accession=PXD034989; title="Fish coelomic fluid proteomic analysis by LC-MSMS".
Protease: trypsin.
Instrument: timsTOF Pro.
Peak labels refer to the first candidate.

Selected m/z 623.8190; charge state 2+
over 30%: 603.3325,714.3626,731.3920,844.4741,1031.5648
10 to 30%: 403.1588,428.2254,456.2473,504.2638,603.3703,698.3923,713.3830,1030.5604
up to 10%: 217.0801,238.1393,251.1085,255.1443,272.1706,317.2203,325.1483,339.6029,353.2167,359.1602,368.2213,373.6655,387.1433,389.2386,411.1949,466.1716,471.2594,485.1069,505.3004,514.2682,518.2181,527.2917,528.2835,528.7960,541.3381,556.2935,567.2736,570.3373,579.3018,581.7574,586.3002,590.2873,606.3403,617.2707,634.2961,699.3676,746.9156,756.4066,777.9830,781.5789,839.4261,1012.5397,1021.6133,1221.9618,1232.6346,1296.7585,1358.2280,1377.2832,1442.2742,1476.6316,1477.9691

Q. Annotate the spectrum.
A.
389.2386 y(3)
504.2638 y(4)
603.3325 y(5)
731.3920 y(6)
844.4741 y(7)
1030.5604 y(8)
217.0801 b(2)
403.1588 b(3)
586.3002 y(5)-NH3
713.3830 y(6)-H2O
714.3626 y(6)-NH3
1012.5397 y(8)-H2O
428.2254 internal WLQ
527.2917 internal WLQV
1031.5648 y(8) isotope

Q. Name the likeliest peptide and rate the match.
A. SEWLQVDLEK (confidence 99%)

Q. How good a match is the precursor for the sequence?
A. Calculated m/z 623.8193 implies an error of -0.5 ppm.